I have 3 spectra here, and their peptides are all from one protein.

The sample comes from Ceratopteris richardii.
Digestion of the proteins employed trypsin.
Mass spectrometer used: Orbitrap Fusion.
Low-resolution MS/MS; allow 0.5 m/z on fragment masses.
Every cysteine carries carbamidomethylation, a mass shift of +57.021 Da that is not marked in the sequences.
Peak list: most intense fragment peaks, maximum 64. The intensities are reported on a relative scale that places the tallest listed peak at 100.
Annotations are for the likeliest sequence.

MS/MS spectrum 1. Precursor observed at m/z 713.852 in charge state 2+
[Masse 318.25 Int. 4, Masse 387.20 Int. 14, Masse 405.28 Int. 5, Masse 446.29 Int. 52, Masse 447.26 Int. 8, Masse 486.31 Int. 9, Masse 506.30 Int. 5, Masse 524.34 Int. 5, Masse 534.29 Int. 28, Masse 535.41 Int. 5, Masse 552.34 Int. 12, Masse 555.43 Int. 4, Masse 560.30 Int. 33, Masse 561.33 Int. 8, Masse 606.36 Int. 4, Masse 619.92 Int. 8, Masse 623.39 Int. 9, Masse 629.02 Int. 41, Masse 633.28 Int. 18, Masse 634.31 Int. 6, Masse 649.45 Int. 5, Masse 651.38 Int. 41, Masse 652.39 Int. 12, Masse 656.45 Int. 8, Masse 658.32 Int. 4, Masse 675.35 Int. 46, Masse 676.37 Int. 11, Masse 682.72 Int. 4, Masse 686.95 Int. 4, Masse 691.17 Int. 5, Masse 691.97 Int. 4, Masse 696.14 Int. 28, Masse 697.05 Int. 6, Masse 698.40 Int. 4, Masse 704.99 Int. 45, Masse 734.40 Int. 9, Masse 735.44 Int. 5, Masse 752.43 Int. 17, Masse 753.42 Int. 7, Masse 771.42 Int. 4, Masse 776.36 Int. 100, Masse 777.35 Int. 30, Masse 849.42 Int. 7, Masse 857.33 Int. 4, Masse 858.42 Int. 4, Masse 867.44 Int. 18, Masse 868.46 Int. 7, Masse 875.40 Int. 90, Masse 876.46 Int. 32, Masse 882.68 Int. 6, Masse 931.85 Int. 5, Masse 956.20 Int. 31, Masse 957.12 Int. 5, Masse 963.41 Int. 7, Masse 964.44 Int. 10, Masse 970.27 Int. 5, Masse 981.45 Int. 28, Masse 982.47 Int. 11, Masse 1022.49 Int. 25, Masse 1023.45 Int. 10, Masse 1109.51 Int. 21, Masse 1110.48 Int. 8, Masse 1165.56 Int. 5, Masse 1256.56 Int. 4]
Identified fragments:
318.25	b3
387.20	b4-18
405.28	b4
446.29	y4
447.26	y4 13C
524.34	a5
534.29	b5-18
535.41	b5-18 13C
552.34	b5
555.43	y10^2
560.30	y5
561.33	y5 13C
623.39	a6
629.02	y11^2
633.28	b6-18
634.31	b6-18 13C
651.38	b6
652.39	b6 13C
658.32	y6-17
675.35	y6
676.37	y6 13C
704.99	precursor-18^2
734.40	b7-18
735.44	b7-18 13C
752.43	b7
753.42	b7 13C
776.36	y7
777.35	y7 13C
849.42	b8-18
857.33	y8-18
867.44	b8
868.46	b8 13C
875.40	y8
876.46	y8 13C
963.41	b9-18
964.44	b9-17
981.45	b9
982.47	b9 13C
1022.49	y9
1023.45	y9 13C
1109.51	y10
1110.48	y10 13C
1165.56	b11
1256.56	y11
Shortlist:
1) GIFSFVTDNPSSR (99%)

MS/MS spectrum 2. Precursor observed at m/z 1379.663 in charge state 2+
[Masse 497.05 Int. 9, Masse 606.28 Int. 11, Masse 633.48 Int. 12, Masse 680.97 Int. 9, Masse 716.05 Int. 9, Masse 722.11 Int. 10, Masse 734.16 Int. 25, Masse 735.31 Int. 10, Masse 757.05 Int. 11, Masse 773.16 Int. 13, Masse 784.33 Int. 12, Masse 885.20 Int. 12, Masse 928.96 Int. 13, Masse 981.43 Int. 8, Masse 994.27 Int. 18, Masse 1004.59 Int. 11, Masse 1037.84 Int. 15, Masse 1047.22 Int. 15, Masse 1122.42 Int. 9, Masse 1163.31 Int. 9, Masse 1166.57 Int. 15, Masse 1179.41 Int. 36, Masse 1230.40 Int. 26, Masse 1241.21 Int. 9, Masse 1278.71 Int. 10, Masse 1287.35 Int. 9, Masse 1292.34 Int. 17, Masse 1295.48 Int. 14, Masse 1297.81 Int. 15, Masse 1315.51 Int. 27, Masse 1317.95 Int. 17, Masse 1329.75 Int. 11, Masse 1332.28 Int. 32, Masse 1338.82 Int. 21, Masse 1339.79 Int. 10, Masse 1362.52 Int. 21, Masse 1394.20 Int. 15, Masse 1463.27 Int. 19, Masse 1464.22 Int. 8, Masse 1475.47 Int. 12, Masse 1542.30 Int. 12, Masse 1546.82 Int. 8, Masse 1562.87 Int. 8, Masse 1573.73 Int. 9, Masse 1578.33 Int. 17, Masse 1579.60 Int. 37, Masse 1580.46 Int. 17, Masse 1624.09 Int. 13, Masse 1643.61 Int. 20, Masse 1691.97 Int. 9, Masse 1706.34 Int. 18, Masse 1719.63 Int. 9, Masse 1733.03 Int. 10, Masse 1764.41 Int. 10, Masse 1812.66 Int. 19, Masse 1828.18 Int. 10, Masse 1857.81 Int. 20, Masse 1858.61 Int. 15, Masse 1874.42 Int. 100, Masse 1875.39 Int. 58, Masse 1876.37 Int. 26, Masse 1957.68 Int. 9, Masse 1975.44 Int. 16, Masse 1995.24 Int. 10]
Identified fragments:
716.05	y6-18
734.16	y6
735.31	y6 13C
981.43	b9
994.27	y8
1122.42	y9
1163.31	b11-17
1166.57	y21^2
1179.41	y10
1230.40	y22^2
1292.34	y11
1295.48	b12
1463.27	y13
1464.22	y13 13C
1578.33	y14
1579.60	b15
1580.46	b15 13C
1706.34	y15
1764.41	b17
1874.42	y17
1875.39	y17 13C
1957.68	y18-18
1975.44	y18
Shortlist:
1) NAIQLENTPAQDGNLGQM[Oxidation]ITEIEDK (99%)

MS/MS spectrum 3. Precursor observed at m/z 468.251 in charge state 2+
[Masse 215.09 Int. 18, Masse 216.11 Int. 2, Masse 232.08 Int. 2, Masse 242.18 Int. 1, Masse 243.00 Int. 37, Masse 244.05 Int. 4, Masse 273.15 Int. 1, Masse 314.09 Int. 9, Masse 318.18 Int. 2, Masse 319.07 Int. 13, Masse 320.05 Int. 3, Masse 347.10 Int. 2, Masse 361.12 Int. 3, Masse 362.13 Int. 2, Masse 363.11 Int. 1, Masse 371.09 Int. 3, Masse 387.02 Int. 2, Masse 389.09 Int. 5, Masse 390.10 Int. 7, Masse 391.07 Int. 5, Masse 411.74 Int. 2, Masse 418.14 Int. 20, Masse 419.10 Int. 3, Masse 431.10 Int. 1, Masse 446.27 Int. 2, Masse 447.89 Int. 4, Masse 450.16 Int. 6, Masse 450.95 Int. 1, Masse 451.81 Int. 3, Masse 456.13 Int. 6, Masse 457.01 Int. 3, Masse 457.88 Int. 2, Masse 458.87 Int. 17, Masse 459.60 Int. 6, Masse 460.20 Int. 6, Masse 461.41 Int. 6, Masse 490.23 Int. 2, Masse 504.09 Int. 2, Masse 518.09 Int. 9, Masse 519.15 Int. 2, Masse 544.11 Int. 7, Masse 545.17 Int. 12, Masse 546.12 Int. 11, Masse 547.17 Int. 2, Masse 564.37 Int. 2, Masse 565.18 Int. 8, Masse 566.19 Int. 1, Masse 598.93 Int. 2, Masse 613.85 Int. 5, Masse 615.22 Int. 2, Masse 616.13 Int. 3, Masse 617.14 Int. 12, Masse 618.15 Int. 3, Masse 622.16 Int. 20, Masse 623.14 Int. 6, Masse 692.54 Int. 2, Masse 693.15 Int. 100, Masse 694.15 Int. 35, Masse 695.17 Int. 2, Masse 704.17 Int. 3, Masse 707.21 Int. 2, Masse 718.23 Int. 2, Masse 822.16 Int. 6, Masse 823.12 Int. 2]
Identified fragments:
215.09	a2
243.00	b2
314.09	b3
319.07	y3
371.09	b4
418.14	y4
419.10	y4 13C
458.87	precursor-18^2
518.09	b5
519.15	b5 13C
565.18	y5
566.19	y5 13C
617.14	b6
618.15	b6 13C
622.16	y6
623.14	y6 13C
693.15	y7
694.15	y7 13C
704.17	b7
Shortlist:
1) IEAGFVSGR (99%)

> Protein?
AB hydrolase-1 domain-containing protein (KP509_31G023700, A0A8T2QWJ7).

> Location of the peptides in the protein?
GIFSFVTDNPSSR (51-63), NAIQLENTPAQDGNLGQMITEIEDK (64-88), IEAGFVSGR (304-312).

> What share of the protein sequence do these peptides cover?
In residues: 47 of 372, or 13%.